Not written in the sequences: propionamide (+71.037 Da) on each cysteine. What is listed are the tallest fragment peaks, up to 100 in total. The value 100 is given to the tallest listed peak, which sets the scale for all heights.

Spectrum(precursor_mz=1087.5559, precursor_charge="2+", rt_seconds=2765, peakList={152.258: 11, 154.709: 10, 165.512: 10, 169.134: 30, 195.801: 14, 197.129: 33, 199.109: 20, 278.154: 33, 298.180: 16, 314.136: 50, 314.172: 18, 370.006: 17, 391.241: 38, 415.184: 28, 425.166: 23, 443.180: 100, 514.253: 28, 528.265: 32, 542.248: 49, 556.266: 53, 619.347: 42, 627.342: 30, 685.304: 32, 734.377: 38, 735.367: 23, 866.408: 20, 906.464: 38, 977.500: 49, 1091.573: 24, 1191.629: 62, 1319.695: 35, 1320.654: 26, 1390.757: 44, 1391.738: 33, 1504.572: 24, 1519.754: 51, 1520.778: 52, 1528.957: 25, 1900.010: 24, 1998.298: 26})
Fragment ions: 278.154 -> y2 | 391.241 -> y3 | 619.347 -> y5 | 734.377 -> y6 | 906.464 -> y8 | 977.500 -> y9 | 1191.629 -> y11 | 1319.695 -> y12 | 1519.754 -> y14 | 197.129 -> b2 | 298.180 -> b3 | 542.248 -> b5 | 169.134 -> a2 | 514.253 -> a5 | 314.136 -> internal-PTD | 314.172 -> internal-IEA | 415.184 -> internal-ADLD | 443.180 -> internal-PTDE | 556.266 -> internal-PTDEI | 685.304 -> internal-PTDEIE
Match: VPTDEIEAQTLATADLDLMK
Match confidence: 99%
Monoisotopic mass: 2173.0824 Da; Error: +6.8 ppm; Share of listed intensity explained: 63%; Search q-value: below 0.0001; From protein: Anion exchange protein 2 (SLC4A2, P04920); Residues: 255-274; Observed mass: 2173.097 Da

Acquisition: Species sampled: Homo sapiens. The sample: material: primary hepatic stellate cells; treatment: recombinant His-tagged TSG-6; time: 2 h; extract: anti-His tag co-immunoprecipitation. The proteins had been digested by trypsin. Fragmentation: HCD; instrument: Orbitrap Fusion.